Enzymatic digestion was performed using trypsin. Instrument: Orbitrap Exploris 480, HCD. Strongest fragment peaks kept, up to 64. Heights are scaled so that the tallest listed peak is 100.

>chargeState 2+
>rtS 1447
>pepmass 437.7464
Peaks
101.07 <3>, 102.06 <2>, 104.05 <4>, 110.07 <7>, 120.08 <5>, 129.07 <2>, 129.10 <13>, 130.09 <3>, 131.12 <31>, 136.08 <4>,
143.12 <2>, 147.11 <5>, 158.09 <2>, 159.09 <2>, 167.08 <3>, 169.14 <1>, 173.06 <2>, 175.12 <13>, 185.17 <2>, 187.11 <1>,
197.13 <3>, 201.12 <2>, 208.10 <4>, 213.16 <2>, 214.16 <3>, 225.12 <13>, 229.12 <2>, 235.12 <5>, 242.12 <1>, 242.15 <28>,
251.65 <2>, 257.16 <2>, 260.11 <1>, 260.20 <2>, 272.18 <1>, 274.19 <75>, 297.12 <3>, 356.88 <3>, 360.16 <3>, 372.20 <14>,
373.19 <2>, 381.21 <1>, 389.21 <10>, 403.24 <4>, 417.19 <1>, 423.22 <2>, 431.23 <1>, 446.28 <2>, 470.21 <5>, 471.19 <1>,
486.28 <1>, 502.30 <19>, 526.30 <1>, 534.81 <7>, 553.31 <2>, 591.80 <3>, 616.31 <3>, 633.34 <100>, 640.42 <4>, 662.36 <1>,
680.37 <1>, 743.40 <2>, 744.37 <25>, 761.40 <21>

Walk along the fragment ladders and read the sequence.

The 2+ precursor ion, m/z 437.7464, has neutral mass 873.478 Da.

y series, read from the C-terminus, starting from water plus a proton (19.018):
y1 175.12: +156.10 = R
y2 274.19: +99.07 = V
y3 389.21: +115.02 = D
y4 502.30: +113.09 = L/I
y5 633.34: +131.04 = M
y6 761.40: +128.06 = Q
Interval from the last y ion to the full peptide (MH+): 113.09 = L/I

b series, N-terminal end first, starting from the mass of a proton (1.007):
b2 242.15: +241.14 = a gap consistent with L/I + Q
b3 373.19: +131.04 = M

The sequence assigned to this spectrum is LQMLDVR, and its computed mass is 873.474 Da. The steps do not tell L from I, so the letters chosen there are not shown by the ladders.

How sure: very high
Interpreted peaks: 101.07 [imm Q], 104.05 [imm M], 158.09 [y1-NH3], 175.12 [y1], 201.12 [int. LD-CO], 214.16 [a2], 225.12 [b2-NH3], 229.12 [int. LD], 242.15 [b2], 251.65 [y4++], 257.16 [y2-NH3], 260.11 [int. QM], 274.19 [y2], 360.16 [int. MLD], 372.20 [y6-H2O++], 373.19 [b3], 381.21 [y6++], 389.21 [y3], 502.30 [y4], 616.31 [y5-NH3], 633.34 [y5], 743.40 [y6-H2O], 744.37 [y6-NH3], 761.40 [y6]